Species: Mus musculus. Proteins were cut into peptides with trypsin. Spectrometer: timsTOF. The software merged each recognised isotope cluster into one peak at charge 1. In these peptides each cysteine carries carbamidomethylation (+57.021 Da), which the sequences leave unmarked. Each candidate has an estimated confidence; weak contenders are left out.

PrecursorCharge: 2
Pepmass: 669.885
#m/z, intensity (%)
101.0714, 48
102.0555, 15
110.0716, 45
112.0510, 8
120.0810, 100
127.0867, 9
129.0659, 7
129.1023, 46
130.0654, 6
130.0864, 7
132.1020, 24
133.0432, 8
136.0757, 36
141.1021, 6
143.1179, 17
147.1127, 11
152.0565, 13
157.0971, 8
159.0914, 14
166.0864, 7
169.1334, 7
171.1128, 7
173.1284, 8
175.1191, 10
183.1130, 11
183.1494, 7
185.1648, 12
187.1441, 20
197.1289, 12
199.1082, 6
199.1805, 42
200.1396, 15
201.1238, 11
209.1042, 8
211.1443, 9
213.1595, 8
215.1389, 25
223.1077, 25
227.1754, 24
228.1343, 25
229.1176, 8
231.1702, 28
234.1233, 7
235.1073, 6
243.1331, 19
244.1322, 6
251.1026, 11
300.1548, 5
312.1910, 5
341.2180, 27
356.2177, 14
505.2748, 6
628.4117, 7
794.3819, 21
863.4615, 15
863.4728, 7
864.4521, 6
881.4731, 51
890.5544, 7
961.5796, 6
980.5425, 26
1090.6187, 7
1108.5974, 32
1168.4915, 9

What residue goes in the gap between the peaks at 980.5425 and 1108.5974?
The interval measures 128.0549 and matches glutamine (Q), residue mass 128.0586.

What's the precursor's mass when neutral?
Applying (m/z − 1.00728) × 2 yields 1337.755 Da.

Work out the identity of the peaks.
[(881.47, "b9"), (101.07, "imm Q"), (1108.60, "b11"), (231.17, "y2"), (341.22, "y3-18"), (980.54, "b10"), (132.10, "y1"), (863.46, "b9-18"), (211.14, "b2"), (213.16, "y2-18"), (183.15, "a2"), (864.45, "b9-17"), (312.19, "b3")]

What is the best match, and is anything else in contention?
  IPTPLNTSGVQVI - 99%

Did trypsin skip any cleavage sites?
Missed sites: 0.

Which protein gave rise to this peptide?
AP-2 complex subunit mu (Ap2m1, P84091), residues 324 to 336.

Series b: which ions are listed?
b2, b3, b9, b10 and b11.

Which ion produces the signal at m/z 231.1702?
m/z 231.1702 is due to y2, that is, the last 2 residues (VI), charge 1+.